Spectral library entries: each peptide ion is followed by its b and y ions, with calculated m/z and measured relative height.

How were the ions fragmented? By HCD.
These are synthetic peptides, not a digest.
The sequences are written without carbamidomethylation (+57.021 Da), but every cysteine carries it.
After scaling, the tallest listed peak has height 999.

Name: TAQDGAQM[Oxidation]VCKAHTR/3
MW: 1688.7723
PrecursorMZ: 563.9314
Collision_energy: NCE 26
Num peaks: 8
173.0921 486 b2
301.1506 56 b3
573.7790 85 y9^2
609.2975 96 y10^2
637.8082 371 y11^2
695.3217 806 y12^2
759.3510 999 y13^2
794.8696 143 y14^2

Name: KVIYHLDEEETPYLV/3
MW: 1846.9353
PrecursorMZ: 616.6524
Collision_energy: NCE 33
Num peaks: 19
118.0863 740 y1
228.1707 49 b2
231.1703 690 y2
341.2547 94 b3
435.2476 32 b7^2
491.2864 69 y4
499.7689 56 b8^2
564.2902 210 b9^2
628.8115 410 b10^2
641.3770 103 b5
679.3353 999 b11^2
727.8618 465 b12^2
754.4610 92 b6
809.3934 197 b13^2
869.4880 68 b7
998.5306 50 b8
1127.5731 58 b9
1256.6157 52 b10
1357.6635 75 b11

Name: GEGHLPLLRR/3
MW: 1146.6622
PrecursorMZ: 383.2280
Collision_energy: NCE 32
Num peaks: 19
166.1137 5 y2^2
175.1190 485 y1
187.0713 194 b2
222.6557 16 y3^2
244.0928 8 b3
279.1977 27 y4^2
327.7241 999 y5^2
331.2201 20 y2
381.1517 44 b4
384.2661 818 y6^2
409.2320 7 b8^2
444.3041 46 y3
452.7956 135 y7^2
481.3063 599 y8^2
494.2358 23 b5
545.8276 17 y9^2
557.3882 41 y4
654.4410 290 y5
767.5250 40 y6

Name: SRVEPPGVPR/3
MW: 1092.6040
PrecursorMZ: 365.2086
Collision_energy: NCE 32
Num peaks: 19
136.5895 24 y2^2
175.1190 306 y1
186.1237 10 y3^2
236.6293 44 b4^2
244.1404 254 b2
263.1608 130 y5^2
272.1717 399 y2
285.1557 50 b5^2
311.6872 66 y6^2
333.6821 10 b6^2
343.2088 219 b3
371.2401 23 y3
376.2085 11 y7^2
428.2616 669 y4
472.2514 999 b4
525.3143 863 y5
569.3042 179 b5
622.3671 39 y6
723.3784 105 b7

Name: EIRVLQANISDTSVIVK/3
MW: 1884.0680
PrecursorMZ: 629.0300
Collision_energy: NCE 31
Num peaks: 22
147.1128 326 y1
243.1339 174 b2
246.1812 144 y2
359.2653 132 y3
370.2267 105 b6^2
405.7452 130 b7^2
458.3337 44 y4
462.7667 100 b8^2
481.2819 49 y9^2
519.3087 158 b9^2
545.3657 52 y5
611.3875 210 b5
620.3383 72 b11^2
646.4134 207 y6
714.3781 69 b13^2
739.4461 263 b6
761.4404 403 y7
810.4832 259 b7
848.4724 999 y8
924.5261 641 b8
961.5565 148 y9
1075.5994 64 y10

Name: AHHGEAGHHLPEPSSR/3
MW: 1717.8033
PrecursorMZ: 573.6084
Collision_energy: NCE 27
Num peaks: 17
209.1033 463 b2
336.6692 40 y6^2
346.1622 102 b3
393.2112 26 y7^2
446.2358 124 y4
461.7407 132 y8^2
467.7050 533 b9^2
524.2470 590 b10^2
575.2784 33 y5
594.2994 53 y11^2
637.2947 55 b12^2
672.3311 999 y6
687.3315 344 y13^2
755.8609 924 y14^2
785.4152 159 y7
797.3438 137 b8
922.4741 45 y8

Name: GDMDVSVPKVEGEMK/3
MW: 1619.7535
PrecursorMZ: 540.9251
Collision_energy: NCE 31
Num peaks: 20
147.1128 134 y1
173.0557 200 b2
278.1533 242 y2
304.0962 38 b3
410.7153 60 y7^2
419.1231 80 b4
459.2417 881 y8^2
464.2173 98 y4
508.7759 120 y9^2
518.1915 16 b5
552.2919 351 y10^2
593.2599 96 y5
601.8261 351 y11^2
659.3396 789 y12^2
692.3284 178 y6
724.8598 363 y13^2
820.4233 61 y7
917.4761 999 y8
1016.5445 52 y9
1103.5765 146 y10

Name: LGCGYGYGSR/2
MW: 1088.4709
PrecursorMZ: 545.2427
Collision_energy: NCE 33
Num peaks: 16
171.1128 159 b2
175.1190 69 y1
262.1510 28 y2
319.1725 220 y3
331.1435 168 b3
351.6639 20 y6^2
388.1649 35 b4
460.1900 269 y8^2
482.2358 155 y4
488.7007 22 y9^2
539.2573 863 y5
551.2283 15 b5
702.3206 392 y6
759.3420 999 y7
919.3727 281 y8
976.3942 699 y9

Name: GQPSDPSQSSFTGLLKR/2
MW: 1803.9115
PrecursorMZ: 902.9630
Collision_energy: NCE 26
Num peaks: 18
175.1190 52 y1
186.0873 87 b2
303.2139 11 y2
416.2980 24 y3
485.1991 53 b5
586.4035 10 y5
660.8671 369 y12^2
687.4512 12 y6
718.3806 41 y13^2
761.8966 12 y14^2
797.3424 10 b8
810.4230 999 y15^2
921.5516 31 y8
1008.5837 55 y9
1136.6422 11 y10
1320.7271 234 y12
1435.7540 14 y13
1619.8387 36 y15

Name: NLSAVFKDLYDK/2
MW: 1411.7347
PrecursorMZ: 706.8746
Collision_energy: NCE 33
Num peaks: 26
147.1128 247 y1
228.1343 959 b2
262.1397 354 y2
315.1663 177 b3
386.2034 138 b4
425.2031 191 y3
438.2347 7 b8^2
464.7424 61 y7^2
485.2718 96 b5
514.2766 130 y8^2
538.2871 293 y4
549.7951 102 y9^2
593.3112 519 y10^2
632.3402 26 b6
649.8531 154 y11^2
653.3141 321 y5
781.4091 298 y6
875.4622 98 b8
928.4775 696 y7
988.5462 70 b9
1027.5459 404 y8
1098.5830 386 y9
1151.6095 30 b10
1185.6150 999 y10
1266.6365 50 b11
1298.6991 10 y11

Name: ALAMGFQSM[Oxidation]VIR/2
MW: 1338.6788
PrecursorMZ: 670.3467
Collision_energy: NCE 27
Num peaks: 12
175.1190 431 y1
185.1284 566 b2
256.1656 762 b3
448.7366 143 y7^2
542.7675 191 y9^2
578.2861 446 y10^2
621.3389 236 y5
749.3975 413 y6
896.4658 388 y7
953.4873 999 y8
1084.5278 223 y9
1155.5649 254 y10

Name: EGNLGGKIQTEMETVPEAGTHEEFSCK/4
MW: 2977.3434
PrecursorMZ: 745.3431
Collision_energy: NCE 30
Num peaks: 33
147.1128 59 y1
187.0713 34 b2
301.1143 176 b3
307.1435 46 y2
394.1755 33 y3
414.1983 50 b4
464.5347 84 y12^3
468.6976 11 y7^2
541.2439 41 y4
547.7322 17 y9^2
564.2882 14 b11^2
583.2507 111 y10^2
647.7720 54 y11^2
656.3362 31 b7
670.2865 38 y5
694.3297 34 b13^2
696.2985 999 y12^2
727.3478 52 b21^3
744.8536 124 b14^2
769.4203 33 b8
796.3565 44 y14^2
799.3291 36 y6
855.7247 103 y23^3
860.8778 43 y15^2
893.4194 17 y24^3
897.4789 33 b9
926.3980 45 y16^2
936.3880 53 y7
1041.4431 15 y18^2
1094.4572 79 y9
1127.5691 15 b11
1165.4943 67 y10
1391.5896 229 y12